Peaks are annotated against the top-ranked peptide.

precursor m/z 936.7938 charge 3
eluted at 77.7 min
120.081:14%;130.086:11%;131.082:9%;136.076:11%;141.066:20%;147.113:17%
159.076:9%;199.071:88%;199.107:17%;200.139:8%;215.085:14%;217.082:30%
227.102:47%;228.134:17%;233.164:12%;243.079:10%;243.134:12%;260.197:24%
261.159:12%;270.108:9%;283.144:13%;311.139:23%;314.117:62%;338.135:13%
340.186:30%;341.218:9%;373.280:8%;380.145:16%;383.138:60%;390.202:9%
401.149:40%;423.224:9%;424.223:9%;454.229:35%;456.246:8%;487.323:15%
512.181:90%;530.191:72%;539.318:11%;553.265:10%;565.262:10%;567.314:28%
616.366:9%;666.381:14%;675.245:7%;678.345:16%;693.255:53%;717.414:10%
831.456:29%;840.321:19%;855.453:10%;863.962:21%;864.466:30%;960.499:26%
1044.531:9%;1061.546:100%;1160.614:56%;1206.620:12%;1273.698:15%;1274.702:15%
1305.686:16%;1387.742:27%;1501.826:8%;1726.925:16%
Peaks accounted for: y1 +K at 147.113 | y2 +L at 260.197 | y3 +I at 373.280 | y4 +N at 487.323 | y5 +E at 616.366 | y6 +T at 717.414 | y7 +N at 831.456 | y8 +E at 960.499 | y9 +T at 1061.546 | y10 +V at 1160.614 | y11 +L at 1273.698 | y12 +N at 1387.742 | y15 +PEI at 1726.925 | y15 2+ at 863.962 | b2 +C[Pyro-carbamidomethyl]V at 243.079 | b3 +A at 314.117 | b4 +S at 401.149 | b5 +E at 530.191 | b6 +Y at 693.255 | b7 +F at 840.321 | y1-NH3 at 130.086 | y15-NH3 2+ at 855.453 | b4-H2O at 383.138 | b5-H2O at 512.181 | b6-H2O at 675.245 | a2 at 215.085 | internal AS-CO at 131.082 | internal AS-H2O at 141.066 | internal AS at 159.076 | internal SE-H2O at 199.071 | internal EP-CO at 199.107 | internal IN-CO at 200.139 | internal SE at 217.082 | internal EP at 227.102 | internal IN at 228.134 | internal FL-CO at 233.164 | internal LE at 243.134 | internal FL at 261.159 | internal YF-CO at 283.144 | internal YF at 311.139 | internal LEP at 340.186 | internal INL at 341.218 | internal SEY at 380.145 | internal FLE at 390.202 | internal YFL at 424.223 | internal PEIN at 454.229 | internal EYFL at 553.265 | internal PEINL at 567.314 | internal PEINLV at 666.381 | immonium F at 120.081 | immonium Y at 136.076 | y15 2+ isotope at 864.466 | y11 isotope at 1274.702
Hits:
1. C[Pyro-carbamidomethyl]VASEYFLEPEINLVTENTENILK (confidence 75%)
2. other (confidence 25%)
Measured neutral mass: 2807.360 Da

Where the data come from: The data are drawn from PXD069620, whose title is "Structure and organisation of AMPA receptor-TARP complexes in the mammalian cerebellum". This sample is of Sus scrofa domesticus origin. Experimental condition: material: cerebellar synaptosome AMPA receptor complexes; treatment: GluA4 nanobody (Nb74) pull-down. Protease used: trypsin. The instrument in this experiment was Q Exactive Plus; ions were fragmented by HCD.